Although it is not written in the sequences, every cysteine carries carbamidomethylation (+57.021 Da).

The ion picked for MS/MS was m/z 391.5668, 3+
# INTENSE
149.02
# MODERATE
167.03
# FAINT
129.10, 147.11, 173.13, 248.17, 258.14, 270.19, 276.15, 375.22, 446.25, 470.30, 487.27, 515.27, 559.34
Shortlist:
1. TKEGVVLAVEK [0.90]
PTMs: none; Molecular formula: C52H93N13O17; Calculated mass: 1171.6812 Da; Precursor error: -2.3 ppm; Bonds covered: 6 of 10; Neutral mass: 1171.679 Da
Peak labels: {"129.10": "y1-H2O", "147.11": "y1", "258.14": "b5++", "276.15": "y2", "375.22": "y3", "446.25": "y4", "515.27": "b5", "559.34": "y5"}

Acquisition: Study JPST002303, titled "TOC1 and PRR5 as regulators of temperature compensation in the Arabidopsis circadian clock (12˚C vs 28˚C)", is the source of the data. Organism: Arabidopsis thaliana. Digestion: trypsin. Measured on Orbitrap Exploris 480 (HCD).